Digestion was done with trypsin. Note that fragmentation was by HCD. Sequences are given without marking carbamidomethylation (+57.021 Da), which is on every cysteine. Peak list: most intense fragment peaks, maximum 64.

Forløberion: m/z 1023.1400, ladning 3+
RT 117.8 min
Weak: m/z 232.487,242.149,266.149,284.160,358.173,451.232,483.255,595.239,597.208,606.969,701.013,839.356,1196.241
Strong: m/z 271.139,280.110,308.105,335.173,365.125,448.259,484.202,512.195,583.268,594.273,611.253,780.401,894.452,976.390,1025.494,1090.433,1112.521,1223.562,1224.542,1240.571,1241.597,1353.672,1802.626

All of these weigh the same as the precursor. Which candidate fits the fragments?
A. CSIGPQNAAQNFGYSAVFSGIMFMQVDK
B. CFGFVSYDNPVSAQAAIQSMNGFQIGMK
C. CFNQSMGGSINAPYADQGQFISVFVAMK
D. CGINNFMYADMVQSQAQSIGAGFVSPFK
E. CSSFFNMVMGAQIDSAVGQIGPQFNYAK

It is B, CFGFVSYDNPVSAQAAIQSMNGFQIGMK. Matched b and y fragment ions: 0 for A, 14 for B, 2 for C, 0 for D and 0 for E.

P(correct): 0.98
Peak identities:
mz,ion
242.149,internal-IQ
266.149,internal-PVS-18
271.139,internal-AQA
280.110,a2
284.160,internal-PVS
308.105,b2
335.173,y3
358.173,internal-SAQA
365.125,b3
448.259,y4
451.232,internal-FGFV
483.255,internal-PVSAQ
484.202,a4
512.195,b4
583.268,a5
611.253,b5
780.401,y7
894.452,y8
976.390,b8
1025.494,y9
1090.433,b9
1112.521,y10
1223.562,y11-17
1240.571,y11
1353.672,y12